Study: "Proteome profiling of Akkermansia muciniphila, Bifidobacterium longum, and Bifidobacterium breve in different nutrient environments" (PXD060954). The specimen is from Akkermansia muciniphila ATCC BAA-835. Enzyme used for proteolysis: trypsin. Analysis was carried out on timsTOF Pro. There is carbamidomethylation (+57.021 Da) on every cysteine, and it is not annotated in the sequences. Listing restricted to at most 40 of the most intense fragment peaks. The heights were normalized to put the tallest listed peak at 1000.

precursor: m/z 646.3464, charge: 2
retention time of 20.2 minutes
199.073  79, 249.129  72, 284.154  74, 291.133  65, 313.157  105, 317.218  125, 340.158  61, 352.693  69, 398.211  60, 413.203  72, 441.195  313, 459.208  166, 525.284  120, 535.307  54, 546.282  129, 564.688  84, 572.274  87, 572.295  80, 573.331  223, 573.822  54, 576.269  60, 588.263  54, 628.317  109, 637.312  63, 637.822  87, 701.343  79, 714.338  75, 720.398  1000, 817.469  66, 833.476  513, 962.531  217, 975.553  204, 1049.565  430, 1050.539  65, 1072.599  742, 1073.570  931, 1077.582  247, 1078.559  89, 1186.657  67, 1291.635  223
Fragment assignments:
m/z 317.218: y3 +GIK
m/z 573.331: y6 +ANA
m/z 720.398: y7 +F
m/z 833.476: y8 +L
m/z 962.531: y9 +E
m/z 1049.565: y10 +S
m/z 525.284: y10^2
m/z 459.208: b4
m/z 572.295: b5 +L
m/z 441.195: b4-18
m/z 701.343: b6-18
Hits:
* ELSELFANAGIK - 0.99
Chemical formula: C58H94N14O19
Calculated mass: 1290.6820 Da
Mass error: -2.9 ppm
Bond coverage: 6 of 11
Organism: Akkermansia muciniphila